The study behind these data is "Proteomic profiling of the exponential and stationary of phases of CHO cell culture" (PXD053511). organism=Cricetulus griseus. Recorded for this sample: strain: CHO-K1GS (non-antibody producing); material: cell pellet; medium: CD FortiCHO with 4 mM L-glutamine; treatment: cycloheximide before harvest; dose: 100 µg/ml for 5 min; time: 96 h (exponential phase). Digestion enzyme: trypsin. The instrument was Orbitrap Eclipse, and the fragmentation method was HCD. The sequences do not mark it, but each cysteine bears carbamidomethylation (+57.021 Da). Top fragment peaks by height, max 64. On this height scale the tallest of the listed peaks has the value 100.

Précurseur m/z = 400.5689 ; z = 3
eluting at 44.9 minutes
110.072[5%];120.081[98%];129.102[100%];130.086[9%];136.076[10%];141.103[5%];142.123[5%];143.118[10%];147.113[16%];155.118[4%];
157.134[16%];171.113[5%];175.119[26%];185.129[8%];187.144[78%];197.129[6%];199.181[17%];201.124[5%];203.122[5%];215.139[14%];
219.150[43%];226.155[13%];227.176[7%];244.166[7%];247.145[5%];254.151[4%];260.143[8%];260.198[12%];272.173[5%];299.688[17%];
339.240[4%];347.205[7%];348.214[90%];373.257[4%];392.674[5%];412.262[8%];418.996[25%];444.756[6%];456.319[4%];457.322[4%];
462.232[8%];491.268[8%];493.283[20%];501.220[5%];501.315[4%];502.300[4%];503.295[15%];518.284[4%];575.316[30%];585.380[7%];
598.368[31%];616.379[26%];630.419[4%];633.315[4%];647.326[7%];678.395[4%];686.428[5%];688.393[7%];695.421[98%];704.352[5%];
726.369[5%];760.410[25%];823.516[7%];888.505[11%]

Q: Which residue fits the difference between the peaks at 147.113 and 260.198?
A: With a residue mass of 113.084, leucine or isoleucine (L/I) matches the gap of 113.085.

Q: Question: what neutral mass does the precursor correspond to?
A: 1198.685 Da, where the mass equals 3 times (m/z − 1.00728).

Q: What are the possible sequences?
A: TLPKLEEELK, 99%

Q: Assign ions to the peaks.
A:
147.11 → y1
260.20 → y2
518.28 → y4
647.33 → y5
760.41 → y6
888.51 → y7
444.76 → y7(2+)
493.28 → y8(2+)
215.14 → b2
129.10 → y1-18
130.09 → y1-17
197.13 → b2-18
187.14 → a2
339.24 → int(LPK)
501.22 → int(LEEE)
726.37 → int(PKLEEE)
Probably mixed in: FVMKPPQVVR/3 at m/z 400.90, with y1 175.12, b2 247.15, y3 373.26, y4 501.32, y5 598.37, y6 695.42, y7 823.52